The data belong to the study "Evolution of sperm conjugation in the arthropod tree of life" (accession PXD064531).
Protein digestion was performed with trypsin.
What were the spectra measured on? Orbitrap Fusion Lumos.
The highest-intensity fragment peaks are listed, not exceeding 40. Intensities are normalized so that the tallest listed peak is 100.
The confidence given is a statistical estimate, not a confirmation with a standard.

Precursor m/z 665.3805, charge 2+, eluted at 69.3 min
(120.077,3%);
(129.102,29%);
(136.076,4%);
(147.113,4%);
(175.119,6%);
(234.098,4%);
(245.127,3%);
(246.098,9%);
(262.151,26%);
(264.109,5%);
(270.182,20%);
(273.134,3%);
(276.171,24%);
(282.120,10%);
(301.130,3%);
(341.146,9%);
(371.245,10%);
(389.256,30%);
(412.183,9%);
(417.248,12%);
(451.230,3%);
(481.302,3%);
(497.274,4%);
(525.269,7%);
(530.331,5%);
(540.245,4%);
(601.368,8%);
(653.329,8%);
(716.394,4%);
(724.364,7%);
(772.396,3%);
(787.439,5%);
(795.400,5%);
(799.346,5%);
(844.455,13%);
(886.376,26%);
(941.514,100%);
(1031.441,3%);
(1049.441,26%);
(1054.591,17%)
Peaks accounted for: 129.102: y1-H2O, 147.113: y1, 276.171: b2, 341.146: internal PGAD, 371.245: b3-H2O, 389.256: b3, 412.183: internal PGADA, 417.248: y5, 525.269: internal PGADAI, 530.331: y6, 601.368: y7, 716.394: y8, 787.439: y9, 844.455: y10, 941.514: y11, 1054.591: y12
Top hit: FKLPGADAIGAAAK - 99%
Monoisotopic mass: 1328.7452 Da
Precursor error: +0.9 ppm
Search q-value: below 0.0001
Observed mass: 1328.746 Da
Residues whose order the peaks leave open: F1-K2, G10-A13